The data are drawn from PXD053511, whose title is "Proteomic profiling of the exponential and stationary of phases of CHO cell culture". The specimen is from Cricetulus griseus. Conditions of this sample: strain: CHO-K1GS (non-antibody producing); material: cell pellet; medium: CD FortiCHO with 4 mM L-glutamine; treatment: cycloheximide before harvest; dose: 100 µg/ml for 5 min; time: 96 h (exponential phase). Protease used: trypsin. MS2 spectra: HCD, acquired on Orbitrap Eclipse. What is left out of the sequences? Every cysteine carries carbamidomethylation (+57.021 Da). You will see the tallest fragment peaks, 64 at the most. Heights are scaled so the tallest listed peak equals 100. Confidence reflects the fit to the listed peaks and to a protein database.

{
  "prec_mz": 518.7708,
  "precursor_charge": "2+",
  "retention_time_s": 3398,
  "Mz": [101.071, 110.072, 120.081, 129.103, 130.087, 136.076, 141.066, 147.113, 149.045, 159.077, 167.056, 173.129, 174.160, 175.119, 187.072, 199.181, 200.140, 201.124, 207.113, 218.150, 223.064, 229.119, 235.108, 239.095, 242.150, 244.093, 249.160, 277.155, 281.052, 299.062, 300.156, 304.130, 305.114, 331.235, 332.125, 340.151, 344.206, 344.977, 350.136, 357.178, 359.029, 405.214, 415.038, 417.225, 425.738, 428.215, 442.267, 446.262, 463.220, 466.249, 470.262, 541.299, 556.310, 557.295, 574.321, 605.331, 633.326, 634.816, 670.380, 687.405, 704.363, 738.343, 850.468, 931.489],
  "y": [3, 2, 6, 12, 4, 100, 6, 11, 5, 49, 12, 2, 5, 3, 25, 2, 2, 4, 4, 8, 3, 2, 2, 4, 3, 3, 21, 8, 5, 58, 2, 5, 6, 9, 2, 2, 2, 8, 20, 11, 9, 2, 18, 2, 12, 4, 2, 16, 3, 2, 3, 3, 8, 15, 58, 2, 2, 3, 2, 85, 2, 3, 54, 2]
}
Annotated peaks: y1 +K = 147.113, y2 +A = 218.150, y3 +L = 331.235, y4 +D = 446.262, y5 +Q = 574.321, y6 +L = 687.405, y6^2 = 344.206, y7 +Y = 850.468, y7^2 = 425.738, b2 +DA = 187.072, b3 +Y = 350.136, b4 +L = 463.220, y1-18 = 129.103, y1-17 = 130.087, y2-18 = 200.140, y2-17 = 201.124, y5-18 = 556.310, y5-17 = 557.295, y6-17 = 670.380, y7-17^2 = 417.225, b3-18 = 332.125, a2 = 159.077, internal AY-28 = 207.113, internal DL = 229.119, internal AY = 235.108, internal LQ = 242.150, internal QD = 244.093, internal YL-28 = 249.160, internal YL = 277.155, internal DLA = 300.156, internal LQD = 357.178, internal YLQ = 405.214, internal QDLA = 428.215, internal LQDL = 470.262, imm. Q = 101.071, imm. Y = 136.076
Hits: {"DAYLQDLAK": 0.99}
Formula: C46H73N11O16
Monoisotopic mass: 1035.5237 Da
Mass error: +3.2 ppm
Bonds covered: 7 of 8
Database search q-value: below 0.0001